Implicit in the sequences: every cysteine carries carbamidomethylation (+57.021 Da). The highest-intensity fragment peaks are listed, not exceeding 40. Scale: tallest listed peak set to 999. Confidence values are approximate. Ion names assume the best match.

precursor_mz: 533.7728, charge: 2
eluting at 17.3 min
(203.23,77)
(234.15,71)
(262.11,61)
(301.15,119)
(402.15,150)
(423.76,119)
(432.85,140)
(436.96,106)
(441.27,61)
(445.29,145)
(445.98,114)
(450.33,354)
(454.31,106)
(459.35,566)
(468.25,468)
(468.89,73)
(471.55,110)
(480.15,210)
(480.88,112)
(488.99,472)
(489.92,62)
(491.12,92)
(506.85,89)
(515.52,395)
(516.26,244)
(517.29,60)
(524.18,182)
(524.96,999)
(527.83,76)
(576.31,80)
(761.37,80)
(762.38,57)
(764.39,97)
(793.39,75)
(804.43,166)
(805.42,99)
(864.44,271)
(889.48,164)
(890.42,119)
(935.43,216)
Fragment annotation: y2 +AL at 203.23; y6 at 488.99; y7 +S at 576.31; y9 +ST at 764.39; b5 at 491.12; b9 at 793.39; b10 +A at 864.44; b10²⁺ at 432.85; b11 +A at 935.43; b11²⁺ at 468.25; parent-H2O²⁺ at 524.96; y6+i at 489.92
Hits: {"SSKSTSGGTAAL": "confident"}
Molecular formula: C42H75N13O19; Theoretical neutral mass: 1065.5302 Da; Error: +0.8 ppm; Intensity explained: 42%; Bonds covered: 6 of 11; Measured neutral mass: 1065.531 Da; Residues the ladder does not order: S1-K3, S4-T5, G7-T9

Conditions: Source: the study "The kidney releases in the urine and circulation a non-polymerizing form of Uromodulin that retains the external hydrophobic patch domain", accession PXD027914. The sample material stems from Homo sapiens. The proteins had been digested by chymotrypsin. Dissociation method: CID. Fragment masses are of low resolution, good to about 0.5 m/z.